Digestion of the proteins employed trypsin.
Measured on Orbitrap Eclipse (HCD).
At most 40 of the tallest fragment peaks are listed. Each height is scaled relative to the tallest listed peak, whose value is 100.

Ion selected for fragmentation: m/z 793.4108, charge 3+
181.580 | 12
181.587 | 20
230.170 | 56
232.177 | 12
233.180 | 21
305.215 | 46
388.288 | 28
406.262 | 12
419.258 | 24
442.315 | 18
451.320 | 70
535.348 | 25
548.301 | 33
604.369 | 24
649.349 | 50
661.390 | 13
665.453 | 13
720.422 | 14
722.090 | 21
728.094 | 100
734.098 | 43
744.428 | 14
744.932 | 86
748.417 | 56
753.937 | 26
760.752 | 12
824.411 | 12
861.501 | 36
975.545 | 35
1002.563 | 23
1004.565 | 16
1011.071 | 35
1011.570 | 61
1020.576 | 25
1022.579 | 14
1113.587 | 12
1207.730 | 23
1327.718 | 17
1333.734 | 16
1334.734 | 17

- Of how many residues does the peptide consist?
  12 amino acid residues.

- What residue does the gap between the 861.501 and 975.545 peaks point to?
  Peak-to-peak difference 114.044; matches asparagine (N), residue mass 114.043.

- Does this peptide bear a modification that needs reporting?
  Yes. Mods: a TMTpro tag on the N-terminus, phosphorylation on S7, phosphorylation on S8, a TMTpro tag on K11 and a TMTpro tag on K12.

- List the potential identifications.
  [TMTpro]-NETVLNS[Phospho]S[Phospho]GEK[TMTpro]K[TMTpro], probability 0.99

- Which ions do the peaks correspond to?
  y1 +K[TMTpro] = 451.320, y2++ +K[TMTpro] = 442.315, y4++ +GE = 535.348, b1 +[TMTpro]-N = 419.258, b2 +E = 548.301, b3 +T = 649.349, b4 +V = 748.417, b5 +L = 861.501, b6 +N = 975.545, a4 = 720.422, precursor-H3PO4+++ = 760.752, cleaved tag = 305.215

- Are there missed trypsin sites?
  missed=1; after K11.

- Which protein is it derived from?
  THUMP domain-containing protein (PF3D7_1249100, Q8I4U3), residues 306 to 317.